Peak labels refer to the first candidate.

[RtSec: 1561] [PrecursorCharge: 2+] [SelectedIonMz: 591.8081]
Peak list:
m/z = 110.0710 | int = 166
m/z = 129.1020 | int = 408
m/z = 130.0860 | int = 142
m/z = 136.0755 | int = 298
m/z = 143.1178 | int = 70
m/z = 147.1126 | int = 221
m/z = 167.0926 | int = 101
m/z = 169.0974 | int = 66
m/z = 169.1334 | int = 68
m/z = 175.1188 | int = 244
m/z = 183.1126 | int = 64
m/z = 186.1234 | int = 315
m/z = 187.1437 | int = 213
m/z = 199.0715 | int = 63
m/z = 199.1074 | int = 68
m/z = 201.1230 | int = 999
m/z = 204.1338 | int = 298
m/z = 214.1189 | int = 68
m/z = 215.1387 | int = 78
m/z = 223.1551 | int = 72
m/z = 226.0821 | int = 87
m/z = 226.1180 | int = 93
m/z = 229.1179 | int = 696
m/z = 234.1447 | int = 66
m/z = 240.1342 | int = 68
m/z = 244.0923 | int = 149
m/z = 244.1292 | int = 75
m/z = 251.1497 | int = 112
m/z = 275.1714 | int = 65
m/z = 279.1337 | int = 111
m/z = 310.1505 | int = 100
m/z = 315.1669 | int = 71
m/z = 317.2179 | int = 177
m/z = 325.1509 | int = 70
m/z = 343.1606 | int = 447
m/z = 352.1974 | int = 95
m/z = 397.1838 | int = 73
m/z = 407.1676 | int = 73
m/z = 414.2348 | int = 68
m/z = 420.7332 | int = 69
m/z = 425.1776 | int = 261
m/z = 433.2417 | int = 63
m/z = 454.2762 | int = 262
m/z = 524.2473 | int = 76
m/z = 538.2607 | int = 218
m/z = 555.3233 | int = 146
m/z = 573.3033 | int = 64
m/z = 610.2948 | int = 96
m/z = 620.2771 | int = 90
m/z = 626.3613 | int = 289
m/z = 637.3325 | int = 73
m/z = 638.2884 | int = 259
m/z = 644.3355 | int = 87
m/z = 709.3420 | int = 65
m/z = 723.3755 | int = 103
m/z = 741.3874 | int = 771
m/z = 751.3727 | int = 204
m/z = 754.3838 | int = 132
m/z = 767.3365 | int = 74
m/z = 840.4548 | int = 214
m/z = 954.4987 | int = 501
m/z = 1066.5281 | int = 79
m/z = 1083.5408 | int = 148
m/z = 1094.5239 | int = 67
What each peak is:
m/z 147.1126: y1 +K
m/z 204.1338: y2 +G
m/z 317.2179: y3 +I
m/z 454.2762: y4 +H
m/z 555.3233: y5 +T
m/z 626.3613: y6 +A
m/z 741.3874: y7 +D
m/z 840.4548: y8 +V
m/z 420.7332: y8++
m/z 954.4987: y9 +N
m/z 1083.5408: y10 +E
m/z 229.1179: b2 +VE
m/z 343.1606: b3 +N
m/z 129.1020: y1-H2O
m/z 130.0860: y1-NH3
m/z 186.1234: y2-H2O
m/z 723.3755: y7-H2O
m/z 325.1509: b3-H2O
m/z 201.1230: a2
m/z 315.1669: a3
m/z 214.1189: internal NV
m/z 223.1551: internal HI-CO
m/z 226.0821: internal EN-H2O
m/z 244.0923: internal EN
m/z 251.1497: internal HI
m/z 310.1505: internal ATH
m/z 352.1974: internal THI
m/z 425.1776: internal DATH
m/z 110.0710: imm(H)
What it could be:
  VENVDATHIGK | very high
PTMs: none
Elemental formula: C50H83N15O18
Bonds covered: 10 of 10
From protein: Coagulation factor XIII A chain (F13A1, P00488)
Position in protein: 453-463
Protein's organism: Homo sapiens
Order taken from the database: none

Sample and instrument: Sample origin: Homo sapiens. Experimental condition: clinical group: histologically normal; time: adult; material: platelets; extract: SDS-PAGE gel protein fractionation; method: gel fractionation, LTQ Orbitrap Elite; fraction: 15. Ion dissociation was performed by HCD.